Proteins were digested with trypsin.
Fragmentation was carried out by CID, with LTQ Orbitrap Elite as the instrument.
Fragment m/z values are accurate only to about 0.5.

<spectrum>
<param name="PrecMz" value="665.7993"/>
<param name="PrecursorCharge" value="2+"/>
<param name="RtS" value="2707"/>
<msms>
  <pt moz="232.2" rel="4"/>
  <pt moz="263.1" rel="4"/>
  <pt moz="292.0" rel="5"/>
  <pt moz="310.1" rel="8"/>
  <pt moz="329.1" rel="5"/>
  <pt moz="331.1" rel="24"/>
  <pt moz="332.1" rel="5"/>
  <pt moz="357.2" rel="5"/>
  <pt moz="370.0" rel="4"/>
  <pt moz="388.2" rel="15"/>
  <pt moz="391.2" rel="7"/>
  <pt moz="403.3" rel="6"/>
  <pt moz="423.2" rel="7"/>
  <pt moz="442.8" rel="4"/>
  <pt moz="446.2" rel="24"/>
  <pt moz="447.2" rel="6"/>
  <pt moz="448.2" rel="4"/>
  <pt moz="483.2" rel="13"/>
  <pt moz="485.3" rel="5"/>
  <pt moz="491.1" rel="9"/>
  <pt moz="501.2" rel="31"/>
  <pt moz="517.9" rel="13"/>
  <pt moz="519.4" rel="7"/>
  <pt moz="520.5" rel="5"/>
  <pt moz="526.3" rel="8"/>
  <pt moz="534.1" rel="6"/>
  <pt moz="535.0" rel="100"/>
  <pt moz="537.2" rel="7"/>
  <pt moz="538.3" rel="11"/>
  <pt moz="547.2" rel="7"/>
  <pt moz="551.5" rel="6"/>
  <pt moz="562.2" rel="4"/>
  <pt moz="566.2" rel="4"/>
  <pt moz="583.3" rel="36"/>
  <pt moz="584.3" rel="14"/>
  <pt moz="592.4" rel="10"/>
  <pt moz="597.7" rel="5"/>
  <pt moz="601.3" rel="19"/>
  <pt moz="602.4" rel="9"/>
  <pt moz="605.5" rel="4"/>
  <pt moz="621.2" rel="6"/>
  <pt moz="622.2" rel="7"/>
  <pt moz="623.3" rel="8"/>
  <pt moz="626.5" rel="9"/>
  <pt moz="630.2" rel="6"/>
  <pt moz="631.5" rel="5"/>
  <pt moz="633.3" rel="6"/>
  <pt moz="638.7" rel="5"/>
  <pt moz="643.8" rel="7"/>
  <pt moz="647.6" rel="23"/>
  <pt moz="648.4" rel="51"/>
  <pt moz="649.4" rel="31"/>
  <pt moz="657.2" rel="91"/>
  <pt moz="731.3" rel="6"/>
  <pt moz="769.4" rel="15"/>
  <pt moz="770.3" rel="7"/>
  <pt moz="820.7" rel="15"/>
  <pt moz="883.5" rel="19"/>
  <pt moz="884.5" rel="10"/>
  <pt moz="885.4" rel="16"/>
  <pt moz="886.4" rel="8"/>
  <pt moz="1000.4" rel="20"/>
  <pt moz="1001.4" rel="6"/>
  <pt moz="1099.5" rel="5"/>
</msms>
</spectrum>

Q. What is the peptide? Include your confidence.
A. FDGQNWHDVGR - very strong

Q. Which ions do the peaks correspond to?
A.
m/z 232.2: y2
m/z 331.1: y3
m/z 446.2: y4
m/z 583.3: y5
m/z 769.4: y6
m/z 883.5: y7
m/z 535.0: y9 2+
m/z 592.4: y10 2+
m/z 263.1: b2
m/z 448.2: b4
m/z 562.2: b5
m/z 885.4: b7
m/z 1000.4: b8
m/z 1099.5: b9
m/z 566.2: y5-NH3
m/z 731.3: b6-NH3
m/z 657.2: precursor-H2O 2+
m/z 447.2: y4 isotope
m/z 584.3: y5 isotope
m/z 770.3: y6 isotope
m/z 884.5: y7 isotope
m/z 886.4: b7 isotope
m/z 1001.4: b8 isotope

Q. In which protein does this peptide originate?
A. carbonic anhydrase (HNR31_002082, A0A7V9Z7C1), residues 116 to 126.

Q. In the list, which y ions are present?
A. y2, y3, y4, y5, y6, y7, y9 and y10.

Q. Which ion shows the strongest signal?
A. m/z 535.0 = y9 2+; the last 9 residues (GQNWHDVGR), charge 2+.

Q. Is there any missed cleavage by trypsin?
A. It has none.